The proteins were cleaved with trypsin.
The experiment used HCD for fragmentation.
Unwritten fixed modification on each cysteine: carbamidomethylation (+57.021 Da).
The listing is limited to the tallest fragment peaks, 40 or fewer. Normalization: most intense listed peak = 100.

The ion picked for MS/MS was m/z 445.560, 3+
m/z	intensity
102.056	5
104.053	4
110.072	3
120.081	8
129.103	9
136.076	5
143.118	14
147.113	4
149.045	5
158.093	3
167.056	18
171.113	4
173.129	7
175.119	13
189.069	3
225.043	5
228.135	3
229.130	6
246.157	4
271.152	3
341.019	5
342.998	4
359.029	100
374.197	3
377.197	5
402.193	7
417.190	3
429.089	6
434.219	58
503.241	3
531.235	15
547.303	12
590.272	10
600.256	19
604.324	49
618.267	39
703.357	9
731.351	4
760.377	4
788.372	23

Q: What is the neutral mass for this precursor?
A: 1333.658 Da, i.e. (m/z − 1.00728) × 3.

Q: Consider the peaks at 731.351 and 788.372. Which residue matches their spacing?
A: The distance between the peaks is 57.021, which fits the residue mass of glycine (G), 57.021.

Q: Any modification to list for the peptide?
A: No.

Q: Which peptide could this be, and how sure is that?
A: RNMESIGLGMAR
Posterior probability: 99%

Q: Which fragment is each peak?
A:
Imm-E	102.056
Imm-M	104.053
internal-IG-CO	143.118
y(1)-NH3	158.093
internal-IG	171.113
y(1)	175.119
internal-GM	189.069
internal-GLG	228.135
y(2)-NH3	229.130
y(2)	246.157
b(2)	271.152
a(3)	374.197
y(3)	377.197
b(3)	402.193
y(4)-NH3	417.190
y(4)	434.219
a(4)	503.241
b(4)	531.235
y(5)	547.303
a(5)	590.272
b(5)-H2O	600.256
y(6)	604.324
b(5)	618.267
a(6)	703.357
b(6)	731.351
a(7)	760.377
b(7)	788.372